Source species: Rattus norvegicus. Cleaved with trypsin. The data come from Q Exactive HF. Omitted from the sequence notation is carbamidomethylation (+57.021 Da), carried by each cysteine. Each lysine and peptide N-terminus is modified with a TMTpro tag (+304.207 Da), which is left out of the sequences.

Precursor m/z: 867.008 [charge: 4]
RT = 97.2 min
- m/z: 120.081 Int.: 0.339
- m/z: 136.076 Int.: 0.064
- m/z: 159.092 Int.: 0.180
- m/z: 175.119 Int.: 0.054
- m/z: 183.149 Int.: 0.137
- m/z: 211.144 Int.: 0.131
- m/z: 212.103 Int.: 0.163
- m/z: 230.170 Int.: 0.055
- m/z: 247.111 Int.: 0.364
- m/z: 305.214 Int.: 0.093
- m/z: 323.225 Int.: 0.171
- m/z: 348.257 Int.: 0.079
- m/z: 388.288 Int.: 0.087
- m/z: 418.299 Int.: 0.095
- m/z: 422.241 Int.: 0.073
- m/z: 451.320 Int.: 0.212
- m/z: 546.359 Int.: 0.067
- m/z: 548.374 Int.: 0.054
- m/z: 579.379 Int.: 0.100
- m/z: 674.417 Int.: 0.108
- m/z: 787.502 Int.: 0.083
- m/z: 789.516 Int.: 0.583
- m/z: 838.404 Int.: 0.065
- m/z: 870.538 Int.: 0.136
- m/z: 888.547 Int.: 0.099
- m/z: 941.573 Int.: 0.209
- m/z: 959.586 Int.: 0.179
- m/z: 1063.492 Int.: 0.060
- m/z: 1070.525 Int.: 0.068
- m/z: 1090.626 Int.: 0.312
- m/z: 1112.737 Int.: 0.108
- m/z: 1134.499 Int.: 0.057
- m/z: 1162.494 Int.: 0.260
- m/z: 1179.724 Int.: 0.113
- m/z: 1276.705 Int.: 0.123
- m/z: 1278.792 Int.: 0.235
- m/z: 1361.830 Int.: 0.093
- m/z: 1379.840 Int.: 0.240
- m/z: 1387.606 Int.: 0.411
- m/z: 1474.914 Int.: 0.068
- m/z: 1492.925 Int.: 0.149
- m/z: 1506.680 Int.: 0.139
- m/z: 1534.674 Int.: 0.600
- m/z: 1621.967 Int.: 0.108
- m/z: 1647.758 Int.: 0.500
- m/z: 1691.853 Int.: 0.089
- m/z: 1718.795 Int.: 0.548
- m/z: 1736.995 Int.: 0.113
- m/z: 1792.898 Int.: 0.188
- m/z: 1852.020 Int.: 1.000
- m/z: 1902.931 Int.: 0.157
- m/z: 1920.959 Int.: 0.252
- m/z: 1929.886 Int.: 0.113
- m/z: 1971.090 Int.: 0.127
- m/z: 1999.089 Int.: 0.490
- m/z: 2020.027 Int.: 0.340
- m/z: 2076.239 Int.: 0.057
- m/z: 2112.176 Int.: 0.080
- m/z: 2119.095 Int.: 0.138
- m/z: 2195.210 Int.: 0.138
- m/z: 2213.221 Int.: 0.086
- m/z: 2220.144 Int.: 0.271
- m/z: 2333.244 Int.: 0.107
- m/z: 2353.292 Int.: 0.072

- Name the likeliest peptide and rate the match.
  #1 LQQLTAMWLSDNQSKPLIPLQK (99%)

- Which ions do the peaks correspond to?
  immonium W (159.092), cleaved tag (305.214), b1 (418.299), y1 (451.320), b2 (546.359), y2 (579.379), b3 (674.417), b4 (787.502), y4 (789.516), b5-H2O (870.538), b5 (888.547), b6-H2O (941.573), b6 (959.586), b7 (1090.626), y7 (1112.737), b8 (1276.705), y13 (2076.239), b15 (2353.292)

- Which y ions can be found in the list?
  y1, y2, y4, y7 and y13.

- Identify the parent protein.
  Erbin (Erbin, A0A8I6AE43), residues 390 to 411; it is shared, with other genes numbering 1.